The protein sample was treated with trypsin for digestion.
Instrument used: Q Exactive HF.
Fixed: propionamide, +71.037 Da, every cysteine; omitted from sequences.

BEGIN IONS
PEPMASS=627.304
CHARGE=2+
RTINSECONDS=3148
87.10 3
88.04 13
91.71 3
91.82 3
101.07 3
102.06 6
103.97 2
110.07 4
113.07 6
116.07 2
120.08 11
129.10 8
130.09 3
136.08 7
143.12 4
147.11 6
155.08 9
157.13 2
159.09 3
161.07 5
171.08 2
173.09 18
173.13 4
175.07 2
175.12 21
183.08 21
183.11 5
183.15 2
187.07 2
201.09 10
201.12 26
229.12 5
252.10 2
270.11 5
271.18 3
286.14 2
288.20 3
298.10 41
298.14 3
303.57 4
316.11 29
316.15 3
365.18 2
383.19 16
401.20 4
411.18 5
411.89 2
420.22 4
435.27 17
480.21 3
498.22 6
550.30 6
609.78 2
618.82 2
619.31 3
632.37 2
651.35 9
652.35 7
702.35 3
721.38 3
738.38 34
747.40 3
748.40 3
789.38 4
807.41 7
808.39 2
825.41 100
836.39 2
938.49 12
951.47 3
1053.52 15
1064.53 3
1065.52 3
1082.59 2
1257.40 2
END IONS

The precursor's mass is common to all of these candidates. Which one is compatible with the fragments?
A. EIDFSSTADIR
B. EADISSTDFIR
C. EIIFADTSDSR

Pick B, EADISSTDFIR. A count of matched b and y ions gives 2 for A, 10 for B and 1 for C.

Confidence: 0.99
Peak annotations: 88.04 [imm(D)], 102.06 [a(1)], 120.08 [imm(F)], 173.09 [a(2)], 173.13 [int IS-CO], 175.07 [int SS], 175.12 [y(1)], 183.08 [b(2)-H2O], 183.11 [int IS-H2O], 187.07 [int AD], 201.09 [b(2)], 201.12 [int IS], 229.12 [int DI], 271.18 [y(2)-NH3], 288.20 [y(2)], 298.10 [b(3)-H2O], 298.14 [int DIS-H2O], 316.11 [b(3)], 316.15 [int DIS], 411.18 [b(4)-H2O], 435.27 [y(3)], 498.22 [b(5)-H2O], 550.30 [y(4)], 738.38 [y(6)], 807.41 [y(7)-H2O], 808.39 [y(7)-NH3], 825.41 [y(7)], 938.49 [y(8)], 1053.52 [y(9)]